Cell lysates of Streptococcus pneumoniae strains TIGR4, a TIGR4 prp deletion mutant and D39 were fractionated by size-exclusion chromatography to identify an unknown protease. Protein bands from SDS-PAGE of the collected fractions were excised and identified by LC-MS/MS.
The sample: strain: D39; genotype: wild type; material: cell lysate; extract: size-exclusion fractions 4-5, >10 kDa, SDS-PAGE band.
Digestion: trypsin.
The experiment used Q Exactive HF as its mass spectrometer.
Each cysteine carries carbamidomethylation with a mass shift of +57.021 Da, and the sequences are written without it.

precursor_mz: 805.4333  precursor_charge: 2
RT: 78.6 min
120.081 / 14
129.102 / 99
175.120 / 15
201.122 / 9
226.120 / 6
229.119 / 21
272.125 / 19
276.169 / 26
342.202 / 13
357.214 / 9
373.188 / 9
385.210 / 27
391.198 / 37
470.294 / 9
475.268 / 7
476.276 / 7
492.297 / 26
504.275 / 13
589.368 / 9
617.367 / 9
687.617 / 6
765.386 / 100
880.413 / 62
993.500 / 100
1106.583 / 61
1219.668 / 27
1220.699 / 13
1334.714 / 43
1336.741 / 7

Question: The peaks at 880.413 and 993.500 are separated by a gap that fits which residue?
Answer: Observed 113.087, residue mass 113.084, matched to leucine or isoleucine (L/I).

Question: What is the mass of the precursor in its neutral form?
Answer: The calculation (m/z − 1.00728) × 2 returns 1608.852 Da.

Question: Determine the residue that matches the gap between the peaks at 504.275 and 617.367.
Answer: The interval measures 113.092 and matches leucine or isoleucine (L/I), residue mass 113.084.

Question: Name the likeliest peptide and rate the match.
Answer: FKDLLLDGSEFGIR
Certainty: firm, 99%

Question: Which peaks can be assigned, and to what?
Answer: 765.39 [y7], 993.50 [y9], 880.41 [y8], 1106.58 [y10], 1334.71 [y12], 391.20 [b3], 1219.67 [y11], 276.17 [b2], 492.30 [y4], 229.12 [int. DL], 175.12 [y1], 120.08 [imm(F)], 342.20 [int. DLL], 504.28 [b4], 617.37 [b5], 357.21 [int. KDL], 470.29 [int. KDLL], 201.12 [int. DL-CO], 373.19 [b3-H2O], 589.37 [a5], 475.27 [y4-NH3]